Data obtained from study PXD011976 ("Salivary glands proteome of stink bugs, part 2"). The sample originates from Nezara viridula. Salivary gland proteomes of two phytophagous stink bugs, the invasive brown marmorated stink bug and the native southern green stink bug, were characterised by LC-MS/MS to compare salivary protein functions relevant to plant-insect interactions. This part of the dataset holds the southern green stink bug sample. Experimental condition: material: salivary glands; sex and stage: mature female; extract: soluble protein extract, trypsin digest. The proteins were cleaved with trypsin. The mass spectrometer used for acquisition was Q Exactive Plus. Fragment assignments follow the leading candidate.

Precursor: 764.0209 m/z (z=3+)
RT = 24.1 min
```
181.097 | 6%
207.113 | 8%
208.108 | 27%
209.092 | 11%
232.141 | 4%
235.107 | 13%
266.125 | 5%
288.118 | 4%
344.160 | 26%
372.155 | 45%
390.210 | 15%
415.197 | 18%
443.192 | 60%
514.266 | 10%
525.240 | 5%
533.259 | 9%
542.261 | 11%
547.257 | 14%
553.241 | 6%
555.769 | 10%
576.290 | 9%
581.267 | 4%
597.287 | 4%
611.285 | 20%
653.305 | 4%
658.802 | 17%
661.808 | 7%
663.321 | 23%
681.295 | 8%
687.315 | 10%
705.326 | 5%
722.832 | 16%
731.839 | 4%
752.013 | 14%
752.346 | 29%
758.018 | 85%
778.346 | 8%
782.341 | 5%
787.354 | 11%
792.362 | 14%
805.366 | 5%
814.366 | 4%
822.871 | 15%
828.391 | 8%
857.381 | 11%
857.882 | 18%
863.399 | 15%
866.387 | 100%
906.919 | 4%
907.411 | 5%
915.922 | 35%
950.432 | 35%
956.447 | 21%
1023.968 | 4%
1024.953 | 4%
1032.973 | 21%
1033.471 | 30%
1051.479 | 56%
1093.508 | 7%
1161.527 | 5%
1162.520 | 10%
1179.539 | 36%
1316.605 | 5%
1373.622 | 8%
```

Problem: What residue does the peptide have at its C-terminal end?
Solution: Arginine, written R.

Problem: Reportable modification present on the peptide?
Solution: Nope.

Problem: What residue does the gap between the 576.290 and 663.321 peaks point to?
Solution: The spacing of 87.031 matches serine (S), whose residue mass is 87.032.

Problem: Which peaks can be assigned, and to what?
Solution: {"207.113": "int. YA-CO", "208.108": "b2-H2O", "209.092": "b2-NH3", "232.141": "y2", "235.107": "int. YA", "266.125": "int. HQ", "288.118": "int. SAE", "372.155": "b3-NH3", "390.210": "y4", "443.192": "b4-NH3", "542.261": "b5-NH3", "547.257": "b11-H2O(2+)", "576.290": "y5", "581.267": "y11-H2O(2+)", "611.285": "b12-H2O(2+)", "658.802": "y12(2+)", "661.808": "b13-H2O(2+)", "663.321": "y6", "687.315": "y13(2+)", "705.326": "b14-H2O(2+)", "722.832": "y14(2+)", "758.018": "precursor-H2O(3+)", "778.346": "y15-H2O(2+)", "787.354": "y15(2+)", "792.362": "y7", "805.366": "b16-H2O(2+)", "814.366": "b16(2+)", "822.871": "y16(2+)", "828.391": "b8-H2O", "857.381": "y17-H2O(2+)", "857.882": "b17(2+)", "863.399": "y8", "866.387": "y17(2+)", "906.919": "y18-H2O(2+)", "907.411": "y18-NH3(2+)", "915.922": "y18(2+)", "950.432": "y9", "956.447": "b10-H2O", "1023.968": "y20-H2O(2+)", "1032.973": "y20(2+)", "1033.471": "y10-H2O", "1051.479": "y10", "1093.508": "b11-H2O", "1161.527": "y11-H2O", "1162.520": "y11-NH3", "1179.539": "y11", "1316.605": "y12", "1373.622": "y13"}

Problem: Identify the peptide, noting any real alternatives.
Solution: QPYAVSAEAGHQTSAESWGTGR
Posterior probability: 0.99